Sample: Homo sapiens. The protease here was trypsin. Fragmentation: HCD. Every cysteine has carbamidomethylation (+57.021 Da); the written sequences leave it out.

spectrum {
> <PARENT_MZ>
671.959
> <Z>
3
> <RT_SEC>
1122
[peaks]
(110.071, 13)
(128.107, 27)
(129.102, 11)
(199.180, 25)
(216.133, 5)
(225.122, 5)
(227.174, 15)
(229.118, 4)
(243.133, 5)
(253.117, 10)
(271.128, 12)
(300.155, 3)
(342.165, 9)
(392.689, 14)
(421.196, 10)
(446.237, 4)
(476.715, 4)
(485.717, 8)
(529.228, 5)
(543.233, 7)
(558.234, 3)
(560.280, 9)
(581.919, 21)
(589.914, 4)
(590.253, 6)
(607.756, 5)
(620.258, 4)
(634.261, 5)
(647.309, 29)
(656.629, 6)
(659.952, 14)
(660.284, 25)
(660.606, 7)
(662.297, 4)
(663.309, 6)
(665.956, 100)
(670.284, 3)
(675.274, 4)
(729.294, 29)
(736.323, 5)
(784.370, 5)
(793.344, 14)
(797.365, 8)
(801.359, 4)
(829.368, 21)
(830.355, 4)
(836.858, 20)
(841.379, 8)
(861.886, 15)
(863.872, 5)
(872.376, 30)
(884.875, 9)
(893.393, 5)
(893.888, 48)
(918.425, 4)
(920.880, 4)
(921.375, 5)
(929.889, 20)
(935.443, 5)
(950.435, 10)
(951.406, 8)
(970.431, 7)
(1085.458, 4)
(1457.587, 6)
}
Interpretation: [+42.0106]-IDASKNEEDEGHSNSSPR
Est. probability: 99%
Other possibilities: none in contention
PTMs: acetylation on the N-terminus | Formula: C79H124N26O36 | Monoisotopic mass: 2012.8672 Da | Bond coverage: 13 of 17 | Order not fixed by the main ion series: N6-E7, S15-R18
Matched peaks:
110.071  imm. H
128.107  a1
216.133  int. SK
243.133  a2
253.117  b2-H2O
271.128  b2
342.165  b3
392.689  y7^2+
421.196  y8^2+
446.237  y4
476.715  y9-H2O^2+
485.717  y9^2+
543.233  y10^2+
560.280  y5
581.919  y16^3+
607.756  y11^2+
647.309  y6
665.956  precursor-H2O^3+
675.274  b12-H2O^2+
729.294  y13^2+
784.370  y7
793.344  y14^2+
836.858  y15^2+
841.379  y8
863.872  y16-NH3^2+
872.376  y16^2+
920.880  y17-H2O^2+
921.375  y17-NH3^2+
929.889  y17^2+
970.431  y9
1085.458  y10
1457.587  y13